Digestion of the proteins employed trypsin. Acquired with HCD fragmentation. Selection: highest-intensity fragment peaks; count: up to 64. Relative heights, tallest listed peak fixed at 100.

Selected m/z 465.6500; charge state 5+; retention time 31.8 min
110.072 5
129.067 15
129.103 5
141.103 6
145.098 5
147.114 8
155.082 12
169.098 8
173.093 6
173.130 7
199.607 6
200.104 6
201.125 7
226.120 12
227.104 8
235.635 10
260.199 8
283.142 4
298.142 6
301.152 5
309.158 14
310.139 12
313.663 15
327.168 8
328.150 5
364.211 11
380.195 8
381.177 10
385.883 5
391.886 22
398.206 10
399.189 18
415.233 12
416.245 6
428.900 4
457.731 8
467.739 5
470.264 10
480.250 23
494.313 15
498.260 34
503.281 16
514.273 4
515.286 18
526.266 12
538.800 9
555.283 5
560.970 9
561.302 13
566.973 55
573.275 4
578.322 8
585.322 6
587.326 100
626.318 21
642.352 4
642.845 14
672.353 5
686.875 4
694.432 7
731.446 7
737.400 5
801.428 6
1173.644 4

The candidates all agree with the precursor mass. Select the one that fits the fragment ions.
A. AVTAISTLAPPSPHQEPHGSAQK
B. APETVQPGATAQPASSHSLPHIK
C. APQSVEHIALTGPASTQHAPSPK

B, sequence APETVQPGATAQPASSHSLPHIK.

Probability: 99%
Annotated peaks: 147.114 y1 +K; 260.199 y2 +I; 494.313 y4 +PH; 694.432 y6 +SL; 416.245 y7++ +H; 503.281 y9++ +SS; 538.800 y10++ +A; 1173.644 y11 +P; 587.326 y11++; 391.886 y11+++; 686.875 y13++ +AQ; 737.400 y14++ +T; 801.428 y16++ +GA; 566.973 y17+++ +P; 169.098 b2 +AP; 298.142 b3 +E; 399.189 b4 +T; 498.260 b5 +V; 626.318 b6 +Q; 129.103 y1-H2O; 578.322 y11-H2O++; 642.352 y12-H2O++; 642.845 y12-NH3++; 381.177 b4-H2O; 480.250 b5-H2O; 141.103 a2; 470.264 a5; 129.067 internal GA; 145.098 internal AT-CO; 155.082 internal PG; 173.093 internal AT; 173.130 internal TV-CO; 200.104 internal AQ; 201.125 internal TV; 226.120 internal QP; 227.104 internal PE; 283.142 internal QPG; 301.152 internal TAQ; 310.139 internal PET-H2O; 327.168 internal PGAT; 328.150 internal PET; 398.206 internal TAQP; 526.266 internal PGATAQ; 555.283 internal PETVQ; 110.072 immonium H